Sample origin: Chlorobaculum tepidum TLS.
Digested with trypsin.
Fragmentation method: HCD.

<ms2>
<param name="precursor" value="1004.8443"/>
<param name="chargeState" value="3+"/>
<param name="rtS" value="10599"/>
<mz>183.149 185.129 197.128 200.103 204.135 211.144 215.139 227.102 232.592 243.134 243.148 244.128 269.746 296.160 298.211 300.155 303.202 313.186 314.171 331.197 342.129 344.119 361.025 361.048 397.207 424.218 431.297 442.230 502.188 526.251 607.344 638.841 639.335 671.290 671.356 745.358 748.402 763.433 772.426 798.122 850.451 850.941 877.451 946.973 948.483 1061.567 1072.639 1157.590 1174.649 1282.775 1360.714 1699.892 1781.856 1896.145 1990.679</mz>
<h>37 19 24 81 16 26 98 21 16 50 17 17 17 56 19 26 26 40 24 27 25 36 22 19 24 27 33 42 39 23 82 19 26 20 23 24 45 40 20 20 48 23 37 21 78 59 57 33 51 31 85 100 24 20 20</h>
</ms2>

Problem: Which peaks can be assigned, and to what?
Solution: y2 +GK 204.135; y3 +V 303.202; y4 +K 431.297; y7 +AMD 748.402; y8 +E 877.451; y9 +A 948.483; y10 +I 1061.567; y11 +L 1174.649; y13 +GE 1360.714; y16 +PEI 1699.892; y16^2 850.451; y22^2 1157.590; b2 +EI 243.134; b3 +A 314.171; b4 +Q 442.230; b3-H2O 296.160; b4-H2O 424.218; a2 215.139; int AQ 200.103; int PE 227.102; int DK 244.128; int EIG 300.155; int IAQ 313.186; int DPE 342.129; int NND 344.119; int PEIGE 526.251; int PEIGEL 639.335

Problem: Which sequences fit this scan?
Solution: EIAQVGTISANNDPEIGELIAEAMDKVGK
Certainty: 0.99
Probable co-eluting peptide: AIIAGAGGAAHLPGVTAAMTPLPVIGVPIYSK [z=3] - b2 185.129; b3 298.211; y3 397.207; y5 607.344; y7 763.433; y10 1072.639; y12 1282.775